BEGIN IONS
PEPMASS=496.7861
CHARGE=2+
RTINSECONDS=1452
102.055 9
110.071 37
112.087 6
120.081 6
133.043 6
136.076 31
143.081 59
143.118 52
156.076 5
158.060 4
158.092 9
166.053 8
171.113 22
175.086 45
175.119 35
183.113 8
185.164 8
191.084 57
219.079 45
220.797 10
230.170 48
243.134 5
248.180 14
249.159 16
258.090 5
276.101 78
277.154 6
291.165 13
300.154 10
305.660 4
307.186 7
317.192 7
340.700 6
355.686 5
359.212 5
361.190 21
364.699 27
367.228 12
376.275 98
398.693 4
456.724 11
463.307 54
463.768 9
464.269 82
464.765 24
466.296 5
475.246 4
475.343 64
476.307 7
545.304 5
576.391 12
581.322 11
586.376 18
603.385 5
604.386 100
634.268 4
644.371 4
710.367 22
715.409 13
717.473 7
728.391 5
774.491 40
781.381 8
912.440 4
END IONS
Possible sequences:
1. SMGIEVK[TMT6plex]	confident
Elemental formula: C40[13C]4H78N9[15N]O13S | Error: +0.1 ppm | Explained intensity: 42% | Protein match: Large ribosomal subunit protein uL11 (rplK, A0A6P1ZJY9) | Residues: 134-140 | Measured neutral mass: 991.558 Da | Residues the ladder does not order: S1-M2
Assigned peaks:
- 102.055: imm(E)
- 191.084: a(2)
- 219.079: b(2)
- 230.170: intact tag
- 258.090: b(3)-H2O
- 276.101: b(3)
- 300.154: int(GIE)
- 376.275: y(1)
- 475.343: y(2)
- 586.376: y(3)-H2O
- 604.386: y(3)
- 717.473: y(4)
- 774.491: y(5)

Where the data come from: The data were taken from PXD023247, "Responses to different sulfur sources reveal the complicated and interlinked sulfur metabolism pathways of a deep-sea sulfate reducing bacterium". The sample is from Oceanidesulfovibrio marinus. Recorded for this sample: run type: fraction series; strain: CS1; material: cells. Proteolysis: trypsin. Spectra were acquired by HCD fragmentation; the instrument was Q Exactive Plus.